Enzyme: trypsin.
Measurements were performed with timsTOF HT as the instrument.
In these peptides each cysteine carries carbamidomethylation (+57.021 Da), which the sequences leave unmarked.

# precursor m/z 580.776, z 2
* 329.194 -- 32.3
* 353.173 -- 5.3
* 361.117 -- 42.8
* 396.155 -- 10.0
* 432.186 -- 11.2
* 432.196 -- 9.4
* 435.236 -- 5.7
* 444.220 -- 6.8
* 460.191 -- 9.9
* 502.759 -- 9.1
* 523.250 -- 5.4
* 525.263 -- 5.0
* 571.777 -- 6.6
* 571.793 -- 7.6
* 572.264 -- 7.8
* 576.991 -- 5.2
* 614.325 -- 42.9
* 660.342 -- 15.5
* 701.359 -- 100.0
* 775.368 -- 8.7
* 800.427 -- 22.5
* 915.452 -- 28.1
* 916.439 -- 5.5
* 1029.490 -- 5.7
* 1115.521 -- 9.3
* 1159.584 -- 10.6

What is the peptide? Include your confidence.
{"MNDVSGIDPGR": "almost certain"}

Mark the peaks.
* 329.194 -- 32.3 y3
* 353.173 -- 5.3 ?
* 361.117 -- 42.8 b3
* 396.155 -- 10.0 ?
* 432.186 -- 11.2 ?
* 432.196 -- 9.4 ?
* 435.236 -- 5.7 ?
* 444.220 -- 6.8 y4
* 460.191 -- 9.9 b4
* 502.759 -- 9.1 ?
* 523.250 -- 5.4 ?
* 525.263 -- 5.0 ?
* 571.777 -- 6.6 ?
* 571.793 -- 7.6 ?
* 572.264 -- 7.8 precursor-NH3++
* 576.991 -- 5.2 ?
* 614.325 -- 42.9 y6
* 660.342 -- 15.5 ?
* 701.359 -- 100.0 y7
* 775.368 -- 8.7 ?
* 800.427 -- 22.5 y8
* 915.452 -- 28.1 y9
* 916.439 -- 5.5 ?
* 1029.490 -- 5.7 y10
* 1115.521 -- 9.3 ?
* 1159.584 -- 10.6 ?

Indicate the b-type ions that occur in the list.
b3 and b4.

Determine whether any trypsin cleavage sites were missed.
None were missed.

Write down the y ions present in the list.
y3, y4, y6, y7, y8, y9 and y10.

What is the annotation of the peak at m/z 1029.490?
m/z 1029.490 represents y10, namely the last 10 residues (NDVSGIDPGR), charge 1+.